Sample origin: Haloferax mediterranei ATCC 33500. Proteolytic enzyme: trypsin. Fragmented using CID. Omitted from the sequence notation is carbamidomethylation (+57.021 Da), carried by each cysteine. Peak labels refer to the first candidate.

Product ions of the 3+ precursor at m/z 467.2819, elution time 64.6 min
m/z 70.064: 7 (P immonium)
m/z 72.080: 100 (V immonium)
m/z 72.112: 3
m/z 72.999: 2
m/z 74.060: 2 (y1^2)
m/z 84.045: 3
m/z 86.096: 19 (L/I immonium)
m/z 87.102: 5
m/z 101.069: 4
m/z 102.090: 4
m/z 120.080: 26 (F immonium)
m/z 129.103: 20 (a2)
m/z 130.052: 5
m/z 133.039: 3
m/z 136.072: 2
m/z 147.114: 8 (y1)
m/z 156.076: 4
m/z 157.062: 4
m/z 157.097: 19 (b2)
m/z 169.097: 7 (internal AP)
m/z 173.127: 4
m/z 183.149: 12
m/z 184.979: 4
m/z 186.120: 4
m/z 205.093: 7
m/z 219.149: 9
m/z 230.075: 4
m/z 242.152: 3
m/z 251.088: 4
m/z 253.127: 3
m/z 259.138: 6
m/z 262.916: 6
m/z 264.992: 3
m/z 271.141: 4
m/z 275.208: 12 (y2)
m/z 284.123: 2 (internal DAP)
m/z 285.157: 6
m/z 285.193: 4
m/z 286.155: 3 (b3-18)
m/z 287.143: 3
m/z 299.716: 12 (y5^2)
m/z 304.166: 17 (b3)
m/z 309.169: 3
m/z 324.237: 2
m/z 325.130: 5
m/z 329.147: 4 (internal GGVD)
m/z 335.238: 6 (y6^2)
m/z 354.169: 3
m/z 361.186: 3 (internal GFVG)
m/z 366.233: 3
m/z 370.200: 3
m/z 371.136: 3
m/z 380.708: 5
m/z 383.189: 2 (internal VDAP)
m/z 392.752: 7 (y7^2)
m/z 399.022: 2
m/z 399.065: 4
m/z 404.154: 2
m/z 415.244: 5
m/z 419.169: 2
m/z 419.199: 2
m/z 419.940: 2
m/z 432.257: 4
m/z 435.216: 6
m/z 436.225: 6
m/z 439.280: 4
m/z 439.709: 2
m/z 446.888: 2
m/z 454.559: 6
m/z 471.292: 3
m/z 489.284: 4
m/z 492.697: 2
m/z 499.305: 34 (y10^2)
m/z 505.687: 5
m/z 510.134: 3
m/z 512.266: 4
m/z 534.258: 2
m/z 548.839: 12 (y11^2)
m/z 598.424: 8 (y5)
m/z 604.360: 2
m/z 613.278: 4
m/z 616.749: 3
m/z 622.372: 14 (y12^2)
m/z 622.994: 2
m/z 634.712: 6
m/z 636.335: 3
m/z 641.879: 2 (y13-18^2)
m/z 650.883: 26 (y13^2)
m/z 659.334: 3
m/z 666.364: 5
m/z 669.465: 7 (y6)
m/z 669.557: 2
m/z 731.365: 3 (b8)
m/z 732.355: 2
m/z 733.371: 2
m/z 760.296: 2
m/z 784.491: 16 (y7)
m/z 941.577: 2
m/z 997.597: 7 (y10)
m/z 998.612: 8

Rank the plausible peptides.
1. VGFVGGVDAPLIKK | 0.99

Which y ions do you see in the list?
y1, y2, y5, y6, y7, y10, y11, y12 and y13.

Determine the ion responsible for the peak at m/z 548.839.
It is y11^2 at m/z 548.839: the last 11 residues (VGGVDAPLIKK), charge 2+.

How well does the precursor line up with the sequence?
Calculation gives m/z 467.2818, hence an error of +0.3 ppm.